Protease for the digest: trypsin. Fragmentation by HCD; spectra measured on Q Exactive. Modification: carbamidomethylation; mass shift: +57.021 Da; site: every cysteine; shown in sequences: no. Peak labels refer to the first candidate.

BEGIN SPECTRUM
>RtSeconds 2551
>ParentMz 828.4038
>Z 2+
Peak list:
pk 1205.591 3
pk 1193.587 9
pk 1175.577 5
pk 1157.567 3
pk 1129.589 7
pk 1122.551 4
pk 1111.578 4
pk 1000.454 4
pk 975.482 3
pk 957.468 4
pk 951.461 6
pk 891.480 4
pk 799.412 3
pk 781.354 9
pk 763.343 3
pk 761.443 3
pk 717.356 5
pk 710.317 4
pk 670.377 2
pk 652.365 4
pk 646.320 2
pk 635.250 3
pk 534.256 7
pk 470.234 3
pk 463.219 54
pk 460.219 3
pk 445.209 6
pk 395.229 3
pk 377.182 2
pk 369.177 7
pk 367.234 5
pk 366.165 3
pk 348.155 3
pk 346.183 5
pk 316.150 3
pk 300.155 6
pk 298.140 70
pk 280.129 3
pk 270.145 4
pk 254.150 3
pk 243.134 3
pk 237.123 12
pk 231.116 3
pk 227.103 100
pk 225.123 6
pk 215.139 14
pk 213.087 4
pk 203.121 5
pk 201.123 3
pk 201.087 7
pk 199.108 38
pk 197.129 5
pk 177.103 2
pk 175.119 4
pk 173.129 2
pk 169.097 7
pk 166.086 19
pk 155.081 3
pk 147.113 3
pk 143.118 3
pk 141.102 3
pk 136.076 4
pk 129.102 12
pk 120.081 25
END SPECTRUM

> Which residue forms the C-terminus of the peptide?
F, phenylalanine.

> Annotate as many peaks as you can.
166.086 is y1+ +F | 237.123 is y2+ +A | 366.165 is y3+ +E | 463.219 is y4+ +P | 534.256 is y5+ +A | 243.134 is b2+ +EL | 300.155 is b3+ +G | 670.377 is b6+ +LKE | 975.482 is b9+ +M(ox)TG | 1122.551 is b10+ +F | 1193.587 is b11+ +A | 348.155 is y3-H2O+ | 445.209 is y4-H2O+ | 225.123 is b2-H2O+ | 395.229 is b4-H2O+ | 652.365 is b6-H2O+ | 957.468 is b9-H2O+ | 1129.589 is b11-CH4SO+ | 1175.577 is b11-H2O+ | 215.139 is a2+ | 280.129 is int(APE-H2O) | 298.140 is int(APE) | 369.177 is int(APEA) | 377.182 is int(TGFA) | 120.081 is Imm-F

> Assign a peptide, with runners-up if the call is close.
ELGLKEM(ox)TGFAPEAF
Probability correct: 99%